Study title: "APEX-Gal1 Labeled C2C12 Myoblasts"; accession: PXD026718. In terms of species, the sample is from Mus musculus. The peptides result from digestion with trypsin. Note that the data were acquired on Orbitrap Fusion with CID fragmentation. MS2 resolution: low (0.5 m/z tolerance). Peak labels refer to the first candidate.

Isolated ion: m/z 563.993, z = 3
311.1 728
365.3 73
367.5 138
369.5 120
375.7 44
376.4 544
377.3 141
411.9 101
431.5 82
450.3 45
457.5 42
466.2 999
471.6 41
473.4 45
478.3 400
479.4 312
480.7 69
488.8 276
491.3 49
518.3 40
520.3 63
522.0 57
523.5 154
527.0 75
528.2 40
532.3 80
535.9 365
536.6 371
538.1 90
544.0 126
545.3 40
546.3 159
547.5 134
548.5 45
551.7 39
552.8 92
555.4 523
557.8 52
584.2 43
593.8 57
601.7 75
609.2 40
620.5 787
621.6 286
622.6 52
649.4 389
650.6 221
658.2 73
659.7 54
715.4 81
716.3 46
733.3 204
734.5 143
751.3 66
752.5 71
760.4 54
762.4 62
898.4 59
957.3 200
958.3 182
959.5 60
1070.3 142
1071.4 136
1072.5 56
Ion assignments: 620.5 y(3) | 311.1 y(3) 2+ | 376.4 y(1) | 535.9 b(10) 2+ | 621.6 y(3) iso1 | 488.8 y(6) 2+ | 733.3 y(4) | 957.3 b(9) | 523.5 y(2) | 377.3 y(1) iso1 | 367.5 y(4) 2+ | 538.1 y(7) 2+ | 715.4 b(7) | 760.4 y(11) 2+ | 716.3 b(7) iso1
Plausible peptides: {"VAESTQVLELPFK(tmt)": "99%"}
Molecular formula: C75[13C]4H129N16[15N]O23
Matched intensity: 39%
Bond coverage: 7 of 12
From protein: Antithrombin-III (SERPINC1, P41361)
Protein positions: 296-308
Taxon: Bos taurus
Order not fixed by the main ion series: V1-A2, E3-Q6, L8-E9